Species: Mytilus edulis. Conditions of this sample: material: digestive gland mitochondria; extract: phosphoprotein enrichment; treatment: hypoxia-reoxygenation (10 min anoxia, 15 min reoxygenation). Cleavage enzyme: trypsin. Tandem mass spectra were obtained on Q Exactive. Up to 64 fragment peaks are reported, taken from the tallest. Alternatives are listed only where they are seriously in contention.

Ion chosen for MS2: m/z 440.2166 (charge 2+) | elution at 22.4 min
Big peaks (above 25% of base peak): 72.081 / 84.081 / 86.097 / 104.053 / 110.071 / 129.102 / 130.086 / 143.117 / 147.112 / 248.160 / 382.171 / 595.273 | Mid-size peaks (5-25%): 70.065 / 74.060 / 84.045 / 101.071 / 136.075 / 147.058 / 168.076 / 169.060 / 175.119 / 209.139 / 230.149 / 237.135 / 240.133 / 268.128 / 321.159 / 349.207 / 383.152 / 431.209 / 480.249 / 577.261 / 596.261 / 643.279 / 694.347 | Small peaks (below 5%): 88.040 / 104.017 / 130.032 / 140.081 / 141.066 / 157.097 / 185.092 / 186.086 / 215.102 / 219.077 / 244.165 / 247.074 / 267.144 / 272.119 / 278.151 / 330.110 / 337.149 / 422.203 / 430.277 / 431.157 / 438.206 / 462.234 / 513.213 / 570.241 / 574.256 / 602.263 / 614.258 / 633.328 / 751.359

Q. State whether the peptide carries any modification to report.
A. No, none to report.

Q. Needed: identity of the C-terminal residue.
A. K (lysine).

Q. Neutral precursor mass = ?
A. Applying (m/z − 1.00728) × 2 yields 878.419 Da.

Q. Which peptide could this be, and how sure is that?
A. QGVDMTTK
P(correct): 99%
Competing matches: none

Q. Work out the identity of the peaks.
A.
| m/z | ion |
|---|---|
| 72.081 | imm(V) |
| 74.060 | imm(T) |
| 84.045 | imm(Q-NH3) |
| 84.081 | imm(K-NH3) |
| 88.040 | imm(D) |
| 101.071 | a1 |
| 104.053 | imm(M) |
| 129.102 | y1-H2O |
| 130.086 | y1-NH3 |
| 147.112 | y1 |
| 157.097 | GV internal |
| 168.076 | b2-H2O |
| 169.060 | b2-NH3 |
| 186.086 | b2 |
| 215.102 | VD internal |
| 219.077 | DM-CO internal |
| 230.149 | y2-H2O |
| 247.074 | DM internal |
| 248.160 | y2 |
| 267.144 | b3-H2O |
| 268.128 | b3-NH3 |
| 349.207 | y3 |
| 382.171 | b4-H2O |
| 383.152 | b4-NH3 |
| 431.209 | parent-H2O++ |
| 462.234 | y4-H2O |
| 480.249 | y4 |
| 513.213 | b5-H2O |
| 577.261 | y5-H2O |
| 595.273 | y5 |
| 614.258 | b6-H2O |
| 694.347 | y6 |
| 751.359 | y7 |

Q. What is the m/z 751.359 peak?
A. The annotation at m/z 751.359 is y7, which stands for the last 7 residues (GVDMTTK), charge 1+.

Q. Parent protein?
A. RAB10 (MEDL_33036, A0A8S3SSB2), residues 183 to 190.